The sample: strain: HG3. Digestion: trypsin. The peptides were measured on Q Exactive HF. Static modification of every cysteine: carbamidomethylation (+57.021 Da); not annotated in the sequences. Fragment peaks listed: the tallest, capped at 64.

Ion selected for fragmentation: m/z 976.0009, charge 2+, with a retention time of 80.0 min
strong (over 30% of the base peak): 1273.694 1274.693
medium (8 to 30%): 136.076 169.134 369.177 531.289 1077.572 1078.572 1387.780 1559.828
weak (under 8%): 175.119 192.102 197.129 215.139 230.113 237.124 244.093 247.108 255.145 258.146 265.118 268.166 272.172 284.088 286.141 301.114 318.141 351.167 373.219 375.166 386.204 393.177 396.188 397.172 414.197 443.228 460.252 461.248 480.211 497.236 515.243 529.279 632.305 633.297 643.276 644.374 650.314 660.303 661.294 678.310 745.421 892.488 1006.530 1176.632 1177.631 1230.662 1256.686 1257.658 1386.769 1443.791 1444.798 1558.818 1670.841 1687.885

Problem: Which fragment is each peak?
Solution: 175.119 = y1, 272.172 = y2, 373.219 = y3, 460.252 = y4, 531.289 = y5, 644.374 = y6, 745.421 = y7, 892.488 = y8, 1006.530 = y9, 1077.572 = y10, 1176.632 = y11, 1273.694 = y12, 1386.769 = y13, 1443.791 = y14, 1558.818 = y15, 265.118 = b2, 393.177 = b3, 678.310 = b6, 255.145 = y2-NH3, 443.228 = y4-NH3, 247.108 = b2-H2O, 375.166 = b3-H2O, 660.303 = b6-H2O, 237.124 = a2, 650.314 = a6, 169.134 = int. PV-CO, 197.129 = int. PV, 215.139 = int. TI, 230.113 = int. TQ, 244.093 = int. QN(+0.98), 268.166 = int. GLP, 286.141 = int. N(+0.98)GL, 301.114 = int. QN(+0.98)G, 414.197 = int. QN(+0.98)GL, 529.279 = int. PVANF, 136.076 = immonium Y, 1177.631 = y11 M+1

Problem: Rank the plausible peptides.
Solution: YTQN(+0.98)GLPVANFTIASTPR (secure)

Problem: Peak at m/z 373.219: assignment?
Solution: Peak at m/z 373.219, assigned y3: the last 3 residues (TPR), charge 1+.

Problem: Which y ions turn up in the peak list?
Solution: y1, y2, y3, y4, y5, y6, y7, y8, y9, y10, y11, y12, y13, y14 and y15.

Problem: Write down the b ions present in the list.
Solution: b2, b3 and b6.

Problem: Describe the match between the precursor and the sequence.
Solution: The mass error is +1.3 ppm, as the calculated m/z is 975.9996.